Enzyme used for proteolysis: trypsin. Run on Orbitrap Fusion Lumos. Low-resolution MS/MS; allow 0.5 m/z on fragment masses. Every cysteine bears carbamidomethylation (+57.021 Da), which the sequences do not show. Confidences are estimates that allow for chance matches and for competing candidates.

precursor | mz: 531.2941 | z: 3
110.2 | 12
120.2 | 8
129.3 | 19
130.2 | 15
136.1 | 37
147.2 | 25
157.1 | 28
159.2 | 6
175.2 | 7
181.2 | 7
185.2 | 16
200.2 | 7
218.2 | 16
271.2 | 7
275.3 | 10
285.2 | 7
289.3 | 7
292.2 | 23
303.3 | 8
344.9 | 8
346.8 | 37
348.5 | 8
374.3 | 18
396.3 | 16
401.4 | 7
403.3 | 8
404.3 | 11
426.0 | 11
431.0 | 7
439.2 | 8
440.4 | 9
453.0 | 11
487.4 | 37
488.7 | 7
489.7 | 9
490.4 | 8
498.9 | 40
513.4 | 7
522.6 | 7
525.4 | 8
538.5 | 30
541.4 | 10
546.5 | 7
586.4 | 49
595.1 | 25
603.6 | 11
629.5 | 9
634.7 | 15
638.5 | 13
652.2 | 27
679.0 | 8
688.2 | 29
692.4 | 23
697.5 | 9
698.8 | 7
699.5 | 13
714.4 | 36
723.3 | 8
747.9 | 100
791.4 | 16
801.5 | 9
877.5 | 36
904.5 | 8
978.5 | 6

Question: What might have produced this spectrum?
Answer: HRPSVDVLFHSVAK, 99%

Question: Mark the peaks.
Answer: 120.2 is immonium F | 147.2 is y1 | 159.2 is y3++ | 200.2 is y2-H2O | 218.2 is y2 | 271.2 is y5++ | 289.3 is b5++ | 346.8 is b6++ | 374.3 is b3-NH3 | 396.3 is b7++ | 404.3 is y4 | 426.0 is b11+++ | 453.0 is b8++ | 525.4 is p-H2O+++ | 541.4 is y5 | 595.1 is b10++ | 629.5 is b11-H2O++ | 638.5 is b11++ | 679.0 is b12-H2O++ | 688.2 is b12++ | 692.4 is b6 | 714.4 is b13-H2O++ | 723.3 is b13++ | 791.4 is b7 | 801.5 is y7 | 904.5 is b8

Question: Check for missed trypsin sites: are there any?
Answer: None present.

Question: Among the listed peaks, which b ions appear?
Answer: b5, b6, b7, b8, b10, b11, b12 and b13.